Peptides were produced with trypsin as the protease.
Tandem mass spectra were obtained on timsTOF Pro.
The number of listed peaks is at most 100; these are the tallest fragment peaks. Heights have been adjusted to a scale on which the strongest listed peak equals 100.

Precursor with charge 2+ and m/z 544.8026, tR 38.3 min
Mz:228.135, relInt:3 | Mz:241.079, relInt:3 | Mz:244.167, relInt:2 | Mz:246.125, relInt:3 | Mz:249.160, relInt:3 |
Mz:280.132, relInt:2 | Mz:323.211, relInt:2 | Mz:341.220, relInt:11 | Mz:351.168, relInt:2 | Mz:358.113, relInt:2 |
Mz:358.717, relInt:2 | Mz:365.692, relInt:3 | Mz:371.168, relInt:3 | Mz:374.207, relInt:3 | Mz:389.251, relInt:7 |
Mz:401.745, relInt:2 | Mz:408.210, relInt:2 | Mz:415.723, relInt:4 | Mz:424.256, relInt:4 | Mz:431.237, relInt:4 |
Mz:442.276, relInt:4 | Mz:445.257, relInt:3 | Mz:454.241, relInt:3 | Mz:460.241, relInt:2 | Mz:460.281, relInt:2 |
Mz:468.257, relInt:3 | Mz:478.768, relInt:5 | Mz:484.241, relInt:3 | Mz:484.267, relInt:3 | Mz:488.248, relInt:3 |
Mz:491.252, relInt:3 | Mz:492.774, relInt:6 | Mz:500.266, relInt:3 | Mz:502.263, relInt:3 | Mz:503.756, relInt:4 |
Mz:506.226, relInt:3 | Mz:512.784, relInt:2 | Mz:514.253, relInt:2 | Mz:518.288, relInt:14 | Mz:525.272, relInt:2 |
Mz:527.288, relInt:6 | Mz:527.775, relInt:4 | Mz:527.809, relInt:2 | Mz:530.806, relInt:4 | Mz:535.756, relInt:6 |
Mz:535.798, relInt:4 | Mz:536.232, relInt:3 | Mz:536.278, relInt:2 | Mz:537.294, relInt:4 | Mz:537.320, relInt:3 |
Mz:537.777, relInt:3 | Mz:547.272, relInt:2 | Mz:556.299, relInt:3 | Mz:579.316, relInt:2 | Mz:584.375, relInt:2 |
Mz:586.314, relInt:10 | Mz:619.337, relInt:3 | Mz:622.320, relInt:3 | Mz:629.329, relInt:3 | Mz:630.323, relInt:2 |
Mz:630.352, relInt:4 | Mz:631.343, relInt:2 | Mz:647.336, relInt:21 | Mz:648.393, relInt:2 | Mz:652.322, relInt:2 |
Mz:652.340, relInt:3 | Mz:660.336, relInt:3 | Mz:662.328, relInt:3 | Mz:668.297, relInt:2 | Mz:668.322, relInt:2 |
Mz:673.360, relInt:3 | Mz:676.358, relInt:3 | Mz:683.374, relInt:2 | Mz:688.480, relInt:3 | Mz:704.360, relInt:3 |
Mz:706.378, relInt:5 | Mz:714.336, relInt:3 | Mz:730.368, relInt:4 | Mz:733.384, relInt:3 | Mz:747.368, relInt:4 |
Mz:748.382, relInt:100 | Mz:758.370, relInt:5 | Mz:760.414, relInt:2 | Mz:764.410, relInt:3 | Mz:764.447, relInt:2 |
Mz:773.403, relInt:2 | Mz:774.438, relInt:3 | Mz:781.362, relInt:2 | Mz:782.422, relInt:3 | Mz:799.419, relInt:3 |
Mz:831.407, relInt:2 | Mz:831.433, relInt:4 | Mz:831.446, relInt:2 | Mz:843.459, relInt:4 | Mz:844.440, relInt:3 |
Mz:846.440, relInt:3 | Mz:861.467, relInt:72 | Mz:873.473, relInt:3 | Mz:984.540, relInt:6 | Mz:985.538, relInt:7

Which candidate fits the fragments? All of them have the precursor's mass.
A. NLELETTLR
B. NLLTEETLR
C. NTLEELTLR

Final answer: B, NLLTEETLR. The counts of b and y ions that match are 5 for A, 8 for B and 2 for C.

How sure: 0.99
Marked peaks: y3 = 389.25, y4 = 518.29, y5 = 647.34, y6 = 748.38, y7 = 861.47, y7++ = 431.24, b2 = 228.14, b3 = 341.22, y5-H2O = 629.33, y6-H2O = 730.37, y6-H2O++ = 365.69, y7-H2O = 843.46, y7-NH3 = 844.44, b3-H2O = 323.21, b4-H2O = 424.26, prec-H2O++ = 535.80